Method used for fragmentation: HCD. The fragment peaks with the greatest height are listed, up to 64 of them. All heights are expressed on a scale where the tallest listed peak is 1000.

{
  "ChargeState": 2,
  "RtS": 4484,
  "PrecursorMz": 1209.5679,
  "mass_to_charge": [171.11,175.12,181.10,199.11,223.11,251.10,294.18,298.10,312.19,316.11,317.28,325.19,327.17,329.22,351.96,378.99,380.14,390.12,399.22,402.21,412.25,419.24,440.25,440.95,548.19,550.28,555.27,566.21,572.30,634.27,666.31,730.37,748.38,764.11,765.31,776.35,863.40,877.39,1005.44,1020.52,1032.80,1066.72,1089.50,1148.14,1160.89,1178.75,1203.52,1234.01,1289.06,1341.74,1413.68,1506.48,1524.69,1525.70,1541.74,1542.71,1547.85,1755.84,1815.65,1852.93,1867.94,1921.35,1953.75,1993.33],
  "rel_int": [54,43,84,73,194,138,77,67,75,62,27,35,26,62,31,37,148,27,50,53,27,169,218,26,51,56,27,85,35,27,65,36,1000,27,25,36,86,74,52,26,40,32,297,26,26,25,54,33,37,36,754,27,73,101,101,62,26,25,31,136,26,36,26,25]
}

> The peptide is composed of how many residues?
It contains 21 residues.

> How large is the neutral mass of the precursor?
The value is 2417.121 Da, the product of (m/z − 1.00728) and 2.

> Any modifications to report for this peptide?
No, nothing to report.

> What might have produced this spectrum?
SYEADPTLQPLNPEDPTMPFR [near certain, 99%]

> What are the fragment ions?
171.11 = int PT-CO, 175.12 = y(1), 181.10 = int PT-H2O, 199.11 = int PT, 223.11 = a(2), 251.10 = b(2), 294.18 = int PTL-H2O, 298.10 = int EAD-H2O, 312.19 = int PTL, 316.11 = int EAD, 325.19 = int PLN, 380.14 = b(3), 402.21 = y(3)-NH3, 419.24 = y(3), 440.25 = int PTLQ, 548.19 = b(5)-H2O, 550.28 = y(4), 566.21 = b(5), 666.31 = int PLNPED, 730.37 = y(6)-H2O, 748.38 = y(6), 863.40 = y(7), 877.39 = b(8), 1005.44 = b(9), 1089.50 = y(9), 1413.68 = y(12), 1541.74 = y(13), 1852.93 = y(16)

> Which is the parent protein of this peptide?
Plexin-B1 (PLXNB1, O43157), residues 1373 to 1393.

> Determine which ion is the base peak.
The identity of the m/z 748.38 peak is y(6): the last 6 residues (PTMPFR), charge 1+.

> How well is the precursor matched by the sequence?
m/z calculated: 1209.5677. Resulting error: +0.1 ppm.